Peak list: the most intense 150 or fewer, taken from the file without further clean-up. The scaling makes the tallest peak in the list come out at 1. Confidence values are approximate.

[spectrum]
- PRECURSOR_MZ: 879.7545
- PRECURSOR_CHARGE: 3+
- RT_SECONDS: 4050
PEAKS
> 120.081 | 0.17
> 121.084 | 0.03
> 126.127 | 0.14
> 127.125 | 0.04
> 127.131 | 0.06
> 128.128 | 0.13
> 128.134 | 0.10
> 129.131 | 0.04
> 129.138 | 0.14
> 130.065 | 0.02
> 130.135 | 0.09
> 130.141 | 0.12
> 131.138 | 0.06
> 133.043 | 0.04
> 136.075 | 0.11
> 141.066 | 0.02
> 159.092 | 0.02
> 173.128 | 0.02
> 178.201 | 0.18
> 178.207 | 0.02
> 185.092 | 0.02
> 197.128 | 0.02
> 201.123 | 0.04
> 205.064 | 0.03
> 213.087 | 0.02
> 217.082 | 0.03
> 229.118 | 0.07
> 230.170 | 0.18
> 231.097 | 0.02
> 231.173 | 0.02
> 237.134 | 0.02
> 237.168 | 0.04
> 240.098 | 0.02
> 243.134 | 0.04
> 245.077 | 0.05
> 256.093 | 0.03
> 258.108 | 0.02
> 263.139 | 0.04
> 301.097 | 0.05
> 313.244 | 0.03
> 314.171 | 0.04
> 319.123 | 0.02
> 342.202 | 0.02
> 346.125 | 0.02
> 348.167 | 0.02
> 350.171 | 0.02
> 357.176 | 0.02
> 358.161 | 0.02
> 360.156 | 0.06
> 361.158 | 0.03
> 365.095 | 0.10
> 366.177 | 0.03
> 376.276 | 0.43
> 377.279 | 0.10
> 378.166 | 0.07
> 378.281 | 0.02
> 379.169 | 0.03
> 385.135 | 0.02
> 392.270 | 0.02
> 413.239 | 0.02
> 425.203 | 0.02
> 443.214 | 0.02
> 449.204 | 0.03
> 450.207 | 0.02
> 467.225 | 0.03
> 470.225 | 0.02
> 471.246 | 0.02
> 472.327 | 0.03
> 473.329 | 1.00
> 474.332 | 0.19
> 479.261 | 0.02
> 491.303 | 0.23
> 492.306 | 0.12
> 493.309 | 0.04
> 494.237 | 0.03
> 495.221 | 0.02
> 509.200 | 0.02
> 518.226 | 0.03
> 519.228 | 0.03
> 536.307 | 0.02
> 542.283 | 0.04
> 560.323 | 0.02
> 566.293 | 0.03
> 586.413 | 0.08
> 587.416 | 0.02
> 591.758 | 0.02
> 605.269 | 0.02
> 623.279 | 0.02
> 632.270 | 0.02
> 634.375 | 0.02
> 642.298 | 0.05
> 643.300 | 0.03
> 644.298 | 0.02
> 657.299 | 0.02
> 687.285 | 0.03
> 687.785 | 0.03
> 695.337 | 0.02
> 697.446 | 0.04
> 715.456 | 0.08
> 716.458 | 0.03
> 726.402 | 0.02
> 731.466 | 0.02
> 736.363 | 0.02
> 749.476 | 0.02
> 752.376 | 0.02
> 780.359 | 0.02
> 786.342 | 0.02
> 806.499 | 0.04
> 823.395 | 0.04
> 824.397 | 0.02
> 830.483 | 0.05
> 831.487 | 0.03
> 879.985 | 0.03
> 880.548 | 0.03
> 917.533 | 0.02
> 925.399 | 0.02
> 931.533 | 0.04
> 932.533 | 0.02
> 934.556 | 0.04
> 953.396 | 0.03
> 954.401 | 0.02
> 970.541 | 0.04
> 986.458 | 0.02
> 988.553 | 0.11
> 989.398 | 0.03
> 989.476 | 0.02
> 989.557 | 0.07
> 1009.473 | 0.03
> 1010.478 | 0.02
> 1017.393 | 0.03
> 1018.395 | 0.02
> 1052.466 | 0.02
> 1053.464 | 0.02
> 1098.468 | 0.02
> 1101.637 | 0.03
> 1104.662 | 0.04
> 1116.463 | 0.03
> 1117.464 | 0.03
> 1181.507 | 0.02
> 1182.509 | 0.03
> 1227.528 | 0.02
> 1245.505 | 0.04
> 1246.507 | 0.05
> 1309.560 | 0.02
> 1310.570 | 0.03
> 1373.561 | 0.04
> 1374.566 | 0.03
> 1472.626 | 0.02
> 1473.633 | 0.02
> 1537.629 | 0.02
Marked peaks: {"376.28": "y1 +K[+229.1629]", "473.33": "y2 +P", "237.17": "y2²⁺", "586.41": "y3 +L", "715.46": "y4 +E", "830.48": "y5 +D", "931.53": "y6 +T", "988.55": "y7 +G", "1101.64": "y8 +L", "205.06": "b2 +M[+15.9949]G", "365.10": "b3 +C[+57.0215]", "1017.39": "b8", "509.20": "b8²⁺", "1116.46": "b9 +V", "1245.51": "b10 +E", "1373.56": "b11 +Q", "687.29": "b11²⁺", "697.45": "y4-H2O", "970.54": "y7-H2O", "141.07": "b2-CH4SO", "301.10": "b3-CH4SO", "1052.47": "b9-CH4SO", "1181.51": "b10-CH4SO", "1309.56": "b11-CH4SO", "1472.63": "b12-CH4SO", "953.40": "b16-NH3²⁺", "989.40": "a8", "173.13": "int. SI-CO", "201.12": "int. SI", "217.08": "int. TD", "229.12": "int. VE", "237.13": "int. HV", "240.10": "int. EQ-H2O", "243.13": "int. IE", "245.08": "int. DE", "258.11": "int. EQ", "346.13": "int. TDE", "348.17": "int. EHV-H2O", "357.18": "int. VEQ", "358.16": "int. DEL", "366.18": "int. EHV", "467.23": "int. SIEH", "479.26": "int. IEHV", "494.24": "int. HVEQ", "495.22": "int. EHVE", "133.04": "imm C(cam)", "136.08": "imm Y", "159.09": "imm W", "230.17": "whole tag", "126.13": "tag reporter", "127.13": "tag reporter", "127.13": "tag reporter", "128.13": "tag reporter", "128.13": "tag reporter", "129.13": "tag reporter", "129.14": "tag reporter", "130.14": "tag reporter", "130.14": "tag reporter", "131.14": "tag reporter", "231.17": "whole tag isotope", "377.28": "y1 isotope", "378.28": "y1 2nd isotope", "474.33": "y2 isotope", "587.42": "y3 isotope", "687.79": "b11²⁺ isotope", "716.46": "y4 isotope", "831.49": "y5 isotope", "932.53": "y6 isotope", "989.56": "y7 isotope", "1018.40": "b8 isotope", "1053.46": "b9-CH4SO isotope", "1117.46": "b9 isotope", "1182.51": "b10-CH4SO isotope", "1246.51": "b10 isotope", "1310.57": "b11-CH4SO isotope", "1374.57": "b11 isotope", "1473.63": "b12-CH4SO isotope"}
Best candidate: M[+15.9949]GC[+57.0215]WSIEHVEQYLGTDELPK[+229.1629]
Conf.: high, 99%
Mods: oxidation on M1, carbamidomethylation on C3 and a TMT 6/10/11-plex tag on K20; Calculated monoisotopic mass: 2636.2454 Da; Mass error: -1.4 ppm; Intensity explained: 67%; Backbone bonds with an ion: 14 of 19; From protein: E3 ubiquitin-protein ligase HECTD1 (Hectd1, Q69ZR2); Organism: Mus musculus; Measured neutral mass: 2636.242 Da

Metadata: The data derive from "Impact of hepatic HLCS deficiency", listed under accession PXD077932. Biological source: Mus musculus. Conditions of this sample: run type: fraction series; material: liver; genotype: Hlcs floxed; time: 24 h fasted; tmt mix: eGFP-injected control and iCre-injected Hlcs liver knockout; fraction: 17. The digest was prepared with trypsin. Measured on Orbitrap Fusion Lumos (HCD).